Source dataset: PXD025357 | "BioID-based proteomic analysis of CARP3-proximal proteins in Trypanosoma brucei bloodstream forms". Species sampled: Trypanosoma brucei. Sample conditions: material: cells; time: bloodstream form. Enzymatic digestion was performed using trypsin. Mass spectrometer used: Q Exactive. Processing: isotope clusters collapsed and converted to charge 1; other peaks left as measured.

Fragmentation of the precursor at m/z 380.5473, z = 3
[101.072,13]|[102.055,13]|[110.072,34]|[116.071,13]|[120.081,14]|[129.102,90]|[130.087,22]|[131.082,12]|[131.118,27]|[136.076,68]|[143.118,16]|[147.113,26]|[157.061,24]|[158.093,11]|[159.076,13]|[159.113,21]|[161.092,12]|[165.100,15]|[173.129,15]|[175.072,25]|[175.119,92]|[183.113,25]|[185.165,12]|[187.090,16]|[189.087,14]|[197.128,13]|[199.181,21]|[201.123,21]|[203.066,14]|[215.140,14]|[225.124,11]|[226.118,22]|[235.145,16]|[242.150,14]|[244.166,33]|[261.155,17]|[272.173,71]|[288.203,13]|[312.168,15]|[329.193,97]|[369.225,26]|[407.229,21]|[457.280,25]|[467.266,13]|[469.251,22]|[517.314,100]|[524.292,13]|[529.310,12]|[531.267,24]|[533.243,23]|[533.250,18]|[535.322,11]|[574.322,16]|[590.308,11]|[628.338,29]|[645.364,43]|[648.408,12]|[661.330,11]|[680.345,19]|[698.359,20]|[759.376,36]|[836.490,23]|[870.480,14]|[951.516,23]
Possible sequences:
- RVPGGGSSIPGR (firm, 99%)
Modifications: none | Calculated mass: 1138.6207 Da | Error: -0.6 ppm | Matched intensity: 19% | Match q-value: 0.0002 | Taxon: Trypanosoma brucei | Measured neutral mass: 1138.620 Da | Order not shown by the fragments: R1-G6, P10-G11
Annotated peaks: b2-NH3^2 = 120.081; y1-NH3 = 158.093; y3^2 = 165.100; y1 = 175.119; y3-NH3 = 312.168; y3 = 329.193; b6 = 524.292; y5 = 529.310; b8-H2O = 680.345; b8 = 698.359